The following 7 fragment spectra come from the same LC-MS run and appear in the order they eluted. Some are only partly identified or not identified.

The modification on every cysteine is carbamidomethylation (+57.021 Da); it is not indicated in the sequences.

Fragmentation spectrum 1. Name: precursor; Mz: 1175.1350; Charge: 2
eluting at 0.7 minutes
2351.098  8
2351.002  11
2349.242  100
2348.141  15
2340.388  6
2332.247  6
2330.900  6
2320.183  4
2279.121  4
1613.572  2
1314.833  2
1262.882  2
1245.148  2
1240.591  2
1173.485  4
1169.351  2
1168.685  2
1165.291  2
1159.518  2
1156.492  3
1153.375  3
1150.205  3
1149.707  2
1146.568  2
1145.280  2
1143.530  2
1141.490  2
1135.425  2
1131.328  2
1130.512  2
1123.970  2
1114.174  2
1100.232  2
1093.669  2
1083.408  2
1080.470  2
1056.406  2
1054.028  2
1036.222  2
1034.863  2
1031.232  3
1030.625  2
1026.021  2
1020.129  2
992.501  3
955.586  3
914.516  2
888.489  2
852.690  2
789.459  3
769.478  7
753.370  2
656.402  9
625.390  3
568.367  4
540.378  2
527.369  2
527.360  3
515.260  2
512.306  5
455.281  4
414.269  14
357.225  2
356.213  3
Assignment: LLEVLGYNEEFSSVIEIPAVK - highly likely
Modified residues: none | Calculated monoisotopic mass: 2348.2515 Da
Fragment matches:
356.21 → b3
414.27 → y4
455.28 → b4
527.36 → y5
568.37 → b5
625.39 → b6
656.40 → y6
769.48 → y7
955.59 → y9
2349.24 → parent

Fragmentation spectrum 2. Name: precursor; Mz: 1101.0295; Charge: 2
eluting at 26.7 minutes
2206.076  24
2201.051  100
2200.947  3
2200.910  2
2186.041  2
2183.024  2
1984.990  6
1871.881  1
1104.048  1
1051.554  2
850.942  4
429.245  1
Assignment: LTDGQGYSYETVKNDQAGVR - about even
Fragment matches:
1871.88 → y17
2201.05 → parent

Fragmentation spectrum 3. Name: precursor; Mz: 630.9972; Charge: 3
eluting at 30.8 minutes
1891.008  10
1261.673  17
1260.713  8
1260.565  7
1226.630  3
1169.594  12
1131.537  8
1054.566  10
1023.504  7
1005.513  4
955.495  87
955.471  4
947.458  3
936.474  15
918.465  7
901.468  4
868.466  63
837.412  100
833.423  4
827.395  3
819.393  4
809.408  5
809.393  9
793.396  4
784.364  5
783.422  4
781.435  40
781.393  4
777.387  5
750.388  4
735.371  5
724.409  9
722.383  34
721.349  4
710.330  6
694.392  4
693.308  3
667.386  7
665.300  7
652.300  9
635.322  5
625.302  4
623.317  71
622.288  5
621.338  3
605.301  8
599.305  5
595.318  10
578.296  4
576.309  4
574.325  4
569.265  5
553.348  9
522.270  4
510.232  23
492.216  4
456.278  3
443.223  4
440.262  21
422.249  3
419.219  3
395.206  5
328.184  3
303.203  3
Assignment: THGVDLVDVSSGGNIHGVK - almost certain
Modified residues: none | Calculated monoisotopic mass: 1889.9595 Da
Fragment matches:
303.20 → y3
328.18 → int. VDL
395.21 → b4
422.25 → y4-H2O
440.26 → y4
492.22 → b5-H2O
510.23 → b5
553.35 → y5
595.32 → a6
605.30 → b6-H2O
623.32 → b6
667.39 → y6
694.39 → a7
722.38 → b7
724.41 → y7
781.44 → y8
819.39 → b8-H2O
837.41 → b8
868.47 → y9
918.47 → b9-H2O
936.47 → b9
955.50 → y10
1005.51 → b10-H2O
1023.50 → b10
1054.57 → y11
1169.59 → y12

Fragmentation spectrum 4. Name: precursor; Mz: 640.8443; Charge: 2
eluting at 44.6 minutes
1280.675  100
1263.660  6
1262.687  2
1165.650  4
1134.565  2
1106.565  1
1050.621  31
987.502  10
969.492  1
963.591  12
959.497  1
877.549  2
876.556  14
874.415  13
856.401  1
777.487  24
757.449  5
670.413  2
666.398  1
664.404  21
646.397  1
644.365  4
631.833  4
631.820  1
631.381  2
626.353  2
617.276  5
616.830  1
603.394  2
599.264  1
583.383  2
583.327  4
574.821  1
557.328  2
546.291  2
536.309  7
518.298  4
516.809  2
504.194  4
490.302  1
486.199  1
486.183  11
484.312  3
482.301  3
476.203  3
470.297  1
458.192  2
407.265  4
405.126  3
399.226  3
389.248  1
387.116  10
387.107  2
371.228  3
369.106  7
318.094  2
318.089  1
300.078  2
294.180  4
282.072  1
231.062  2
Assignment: DDSSVIKEIFK - almost certain
Modified residues: none | Calculated monoisotopic mass: 1279.6660 Da
Fragment matches:
231.06 → b2
294.18 → y2
318.09 → b3
371.23 → int. IKE
387.12 → b4-H2O
389.25 → y6^2
405.13 → b4
407.27 → y3
470.30 → int. VIKE
476.20 → a5
482.30 → y8^2
484.31 → int. IKEI
486.18 → b5-H2O
504.19 → b5
516.81 → y9-H2O^2
518.30 → y4-H2O
536.31 → y4
574.82 → y10-NH3^2
583.33 → y10^2
599.26 → b6-H2O
617.28 → b6
631.83 → parent-H2O^2
646.40 → y5-H2O
664.40 → y5
777.49 → y6
856.40 → b8-H2O
874.42 → b8
876.56 → y7
963.59 → y8
969.49 → b9-H2O
987.50 → b9
1050.62 → y9
1134.57 → b10
1165.65 → y10
1280.68 → parent

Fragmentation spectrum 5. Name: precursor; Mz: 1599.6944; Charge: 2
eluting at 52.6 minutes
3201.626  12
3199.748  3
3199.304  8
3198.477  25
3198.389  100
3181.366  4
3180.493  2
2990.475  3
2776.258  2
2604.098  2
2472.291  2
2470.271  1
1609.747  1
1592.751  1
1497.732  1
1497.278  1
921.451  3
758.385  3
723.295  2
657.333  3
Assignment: VQMNAITYPAQGLEIYCTDCFGGNMGCK - about even
Fragment matches:
657.33 → b6
723.30 → y7
758.39 → b7
921.45 → b8
3198.39 → parent

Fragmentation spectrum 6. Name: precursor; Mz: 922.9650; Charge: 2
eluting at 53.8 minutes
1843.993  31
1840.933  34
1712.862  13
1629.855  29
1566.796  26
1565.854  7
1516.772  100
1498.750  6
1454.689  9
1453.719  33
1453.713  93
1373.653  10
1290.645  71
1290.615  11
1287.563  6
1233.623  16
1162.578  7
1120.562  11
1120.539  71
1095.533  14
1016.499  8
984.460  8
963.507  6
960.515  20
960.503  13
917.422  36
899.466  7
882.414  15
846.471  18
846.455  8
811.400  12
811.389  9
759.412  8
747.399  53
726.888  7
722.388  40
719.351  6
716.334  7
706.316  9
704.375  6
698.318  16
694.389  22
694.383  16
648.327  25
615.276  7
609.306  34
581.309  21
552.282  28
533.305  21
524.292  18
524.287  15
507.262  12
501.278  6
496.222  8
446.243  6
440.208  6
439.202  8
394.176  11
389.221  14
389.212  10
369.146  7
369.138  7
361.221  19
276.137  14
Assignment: [-17.0265]-QEQVFTLVPDNESDLK - highly likely
Modified residues: cyclisation to pyroglutamate on the N-terminus | Calculated monoisotopic mass: 1843.8840 Da
Fragment matches:
369.14 → b3
615.28 → b5
698.32 → b6-H2O
716.33 → b6
811.40 → b7-H2O
917.42 → y8
1016.50 → y9
Likely interfering peptide: GAFIYGICNVVDSSIAR [z=2] - b3 276.14, b4 389.22, y5 533.31, b5 552.28, b6 609.31, y6 648.33, b7 722.39, y7 747.40, y8 846.47, b8 882.41, y9 960.52, b10 1095.53, y10 1120.54, y11 1233.62, y12 1290.65, y13 1453.71, y14 1566.80

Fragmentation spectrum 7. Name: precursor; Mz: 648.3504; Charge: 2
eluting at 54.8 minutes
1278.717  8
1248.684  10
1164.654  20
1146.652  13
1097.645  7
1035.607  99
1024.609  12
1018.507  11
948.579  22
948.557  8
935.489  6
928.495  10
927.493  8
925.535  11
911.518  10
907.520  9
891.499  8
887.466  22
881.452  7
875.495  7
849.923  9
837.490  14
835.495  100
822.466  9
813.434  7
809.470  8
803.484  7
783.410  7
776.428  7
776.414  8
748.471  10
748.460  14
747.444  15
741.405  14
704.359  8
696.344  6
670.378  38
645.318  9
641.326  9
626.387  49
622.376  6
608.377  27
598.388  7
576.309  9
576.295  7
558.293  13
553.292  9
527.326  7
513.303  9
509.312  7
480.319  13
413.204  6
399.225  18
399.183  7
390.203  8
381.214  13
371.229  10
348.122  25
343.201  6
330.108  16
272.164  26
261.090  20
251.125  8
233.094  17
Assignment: MESISVFEIIK - almost certain
Modified residues: none | Calculated monoisotopic mass: 1294.6843 Da
Fragment matches:
233.09 → a2
261.09 → b2
330.11 → b3-H2O
348.12 → b3
390.20 → int. FEI
748.46 → y6
835.50 → y7
948.58 → y8
1035.61 → y9
1146.65 → y10-H2O
1164.65 → y10

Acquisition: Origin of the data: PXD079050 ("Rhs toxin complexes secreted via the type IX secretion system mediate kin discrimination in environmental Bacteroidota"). Source species: Chryseobacterium nematophagum. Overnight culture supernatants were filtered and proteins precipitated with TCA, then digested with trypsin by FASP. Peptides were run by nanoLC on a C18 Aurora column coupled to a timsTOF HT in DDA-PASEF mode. Experimental condition: material: culture supernatant (secreted proteins); time: overnight culture; extract: TCA precipitation. Cleaved with trypsin. The instrument was timsTOF HT.